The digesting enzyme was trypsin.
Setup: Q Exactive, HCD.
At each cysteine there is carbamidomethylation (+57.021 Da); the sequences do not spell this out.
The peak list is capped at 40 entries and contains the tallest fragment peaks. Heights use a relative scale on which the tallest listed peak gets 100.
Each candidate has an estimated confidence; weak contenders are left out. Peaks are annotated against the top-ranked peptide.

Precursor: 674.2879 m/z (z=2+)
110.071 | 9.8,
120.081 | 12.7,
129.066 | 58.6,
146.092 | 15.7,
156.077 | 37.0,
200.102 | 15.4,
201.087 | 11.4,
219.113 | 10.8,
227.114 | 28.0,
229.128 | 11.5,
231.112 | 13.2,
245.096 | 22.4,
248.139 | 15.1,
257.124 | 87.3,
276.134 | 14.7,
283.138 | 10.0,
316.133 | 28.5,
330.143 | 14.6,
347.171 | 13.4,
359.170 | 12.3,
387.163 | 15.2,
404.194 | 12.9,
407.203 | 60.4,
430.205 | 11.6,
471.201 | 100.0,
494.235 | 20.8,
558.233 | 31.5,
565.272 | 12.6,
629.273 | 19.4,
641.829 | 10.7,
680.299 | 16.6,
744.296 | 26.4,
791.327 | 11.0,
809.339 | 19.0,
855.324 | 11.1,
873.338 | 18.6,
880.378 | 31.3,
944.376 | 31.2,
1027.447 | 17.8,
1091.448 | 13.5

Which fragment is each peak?
156.077	y1 +H
227.114	y2 +A
471.201	y4 +PM[Oxidation]
558.233	y5 +S
629.273	y6 +A
744.296	y7 +D
873.338	y8 +E
944.376	y9 +A
1091.448	y10 +F
129.066	b2 +GA
257.124	b3 +Q
404.194	b4 +F
407.203	y4-CH4SO
494.235	y5-CH4SO
565.272	y6-CH4SO
680.299	y7-CH4SO
809.339	y8-CH4SO
855.324	y8-H2O
880.378	y9-CH4SO
1027.447	y10-CH4SO
387.163	b4-NH3
229.128	a3
200.102	int. AQ
201.087	int. AE
219.113	int. FA
245.096	int. PM[Oxidation]
248.139	int. QF-CO
276.134	int. QF
316.133	int. PM[Oxidation]A
347.171	int. AQF
110.071	H immonium
120.081	F immonium

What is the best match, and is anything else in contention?
#1 GAQFAEDASPM[Oxidation]AH: 0.95
#2 GAQFAEDASP[Oxidation]MAH: 0.05
Positional isomers that this scan does not fully resolve.

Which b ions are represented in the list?
b2, b3 and b4.

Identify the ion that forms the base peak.
Assignment for m/z 471.201: y4, i.e. the last 4 residues (PMAH), charge 1+.